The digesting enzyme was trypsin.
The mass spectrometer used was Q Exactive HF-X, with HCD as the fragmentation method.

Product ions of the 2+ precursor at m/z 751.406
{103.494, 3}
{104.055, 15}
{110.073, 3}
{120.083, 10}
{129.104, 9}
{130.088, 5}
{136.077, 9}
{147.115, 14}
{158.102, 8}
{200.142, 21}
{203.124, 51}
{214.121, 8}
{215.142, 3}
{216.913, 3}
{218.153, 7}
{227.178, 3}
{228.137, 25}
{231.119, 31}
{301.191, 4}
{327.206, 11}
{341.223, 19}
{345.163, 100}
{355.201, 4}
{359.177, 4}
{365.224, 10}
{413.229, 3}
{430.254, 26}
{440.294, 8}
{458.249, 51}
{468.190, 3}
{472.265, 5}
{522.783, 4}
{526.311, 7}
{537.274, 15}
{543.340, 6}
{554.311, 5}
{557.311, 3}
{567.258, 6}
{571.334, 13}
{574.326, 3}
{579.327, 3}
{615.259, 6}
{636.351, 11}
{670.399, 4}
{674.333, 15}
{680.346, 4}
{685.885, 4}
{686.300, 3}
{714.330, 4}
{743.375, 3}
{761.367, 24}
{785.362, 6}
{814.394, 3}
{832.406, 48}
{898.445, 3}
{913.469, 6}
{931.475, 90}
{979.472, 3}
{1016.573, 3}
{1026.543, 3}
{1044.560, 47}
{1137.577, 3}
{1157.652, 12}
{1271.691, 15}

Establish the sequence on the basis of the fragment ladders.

Precursor: m/z 751.406; charge: 2+; neutral mass: 1500.797 Da.

y ladder, starting at 19.018 for water plus a proton, read from the C-terminus:
y1 147.115: +128.097 = K
y2 218.153: +71.038 = A
y3 365.224: +147.071 = F
y5 537.274: +172.050 = maybe D + G; order not shown
y6 674.333: +137.059 = H
y7 761.367: +87.034 = S
y8 832.406: +71.039 = A
y9 931.475: +99.069 = V
y10 1044.560: +113.085 = L/I
y11 1157.652: +113.092 = L/I
y12 1271.691: +114.039 = N
Remaining mass between the last y ion and MH+: 230.11 = maybe M + V; order not shown

Here is the b series, read from the N-terminus and starting from a proton (1.007):
b2 231.119: +230.112 = maybe M + V; order not shown
b3 345.163: +114.044 = N
b4 458.249: +113.086 = L/I
b5 571.334: +113.085 = L/I
b6 670.399: +99.065 = V
b 1137.577: +467.178 = a gap (residues unknown)
Subtract the last b ion from the whole peptide (MH+, less water): 346.22 = a gap (residues unknown)

Together the steps give <gap 230.112>NLLVASH<gap 172.050>FAK, with each open stretch written as its mass. Read L as L or I.

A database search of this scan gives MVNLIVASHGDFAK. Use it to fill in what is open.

MV weighs 230.109, for the gap of 230.112.
GD weighs 172.048, for the gap of 172.050.
Whole peptide: calculated 1500.776 Da, measured 1500.797.

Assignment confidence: high
What each peak is:
104.06: M immonium
110.07: H immonium
120.08: F immonium
129.10: y1-H2O
130.09: y1-NH3
147.12: y1
200.14: y2-H2O
203.12: a2
214.12: internal VN
218.15: y2
227.18: internal LI
228.14: internal NL
231.12: b2
327.21: internal VNL
341.22: internal NLI
345.16: b3
365.22: y3
430.25: a4
440.29: internal VNLI
458.25: b4
522.78: y10++
537.27: y5
543.34: a5
554.31: b5-NH3
571.33: b5
579.33: y11++
636.35: y12++
670.40: b6
674.33: y6
685.89: y13++
761.37: y7
814.39: y8-H2O
832.41: y8
913.47: y9-H2O
931.48: y9
1026.54: y10-H2O
1044.56: y10
1137.58: b11
1157.65: y11
1271.69: y12